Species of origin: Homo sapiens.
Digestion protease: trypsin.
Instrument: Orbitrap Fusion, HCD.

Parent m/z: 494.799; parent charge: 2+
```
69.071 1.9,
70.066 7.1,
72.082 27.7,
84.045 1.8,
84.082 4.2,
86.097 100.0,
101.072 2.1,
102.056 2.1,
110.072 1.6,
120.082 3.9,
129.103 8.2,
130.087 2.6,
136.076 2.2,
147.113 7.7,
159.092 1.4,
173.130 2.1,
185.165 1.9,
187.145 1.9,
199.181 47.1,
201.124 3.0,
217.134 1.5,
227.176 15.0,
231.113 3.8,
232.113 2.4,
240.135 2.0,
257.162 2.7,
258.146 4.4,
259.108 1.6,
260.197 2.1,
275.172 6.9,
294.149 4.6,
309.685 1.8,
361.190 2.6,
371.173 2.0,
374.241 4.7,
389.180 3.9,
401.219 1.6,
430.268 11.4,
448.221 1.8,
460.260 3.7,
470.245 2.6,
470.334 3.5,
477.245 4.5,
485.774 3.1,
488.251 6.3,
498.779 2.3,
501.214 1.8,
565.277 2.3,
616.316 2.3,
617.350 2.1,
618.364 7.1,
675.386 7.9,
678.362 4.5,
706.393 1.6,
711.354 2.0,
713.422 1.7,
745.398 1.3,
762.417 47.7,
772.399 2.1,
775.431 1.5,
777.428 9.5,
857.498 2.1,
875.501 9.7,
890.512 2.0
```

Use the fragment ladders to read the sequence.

The precursor ion at m/z 494.799 carries charge 2+, so its neutral mass is 987.583 Da.

y ladder as read from the C-terminus, with water plus a proton (19.018) as the base:
y1 147.113: +128.095 = K
y2 275.172: +128.059 = Q
y3 374.241: +99.069 = V
y5 618.364: +244.123 = a gap (could be F + P, or L/I + M, in either order)
y6 675.386: +57.022 = G
y7 762.417: +87.031 = S
y8 875.501: +113.084 = L/I
Going from the last y ion to the whole peptide (MH+): 113.09 = L/I

Combined: LLSG[244.123]VQK. These steps give only the mass of each gap. L stands for leucine or isoleucine, which have the same mass.

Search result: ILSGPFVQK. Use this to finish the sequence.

Gap 244.123 -> PF (244.121)
Peptide mass: 987.575 Da (calculated).

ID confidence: 99%
Fragment matches:
* 147.113 = y1+
* 275.172 = y2+
* 374.241 = y3+
* 618.364 = y5+
* 309.685 = y5++
* 675.386 = y6+
* 762.417 = y7+
* 875.501 = y8+
* 227.176 = b2+
* 129.103 = y1-H2O+
* 130.087 = y1-NH3+
* 257.162 = y2-H2O+
* 258.146 = y2-NH3+
* 857.498 = y8-H2O+
* 199.181 = a2+
* 173.130 = LS-CO internal
* 201.124 = LS internal
* 389.180 = SGPF internal
* 401.219 = GPFV internal
* 70.066 = immonium P
* 72.082 = immonium V
* 84.045 = immonium Q-NH3
* 84.082 = immonium K-NH3
* 86.097 = immonium L/I
* 101.072 = immonium Q
* 120.082 = immonium F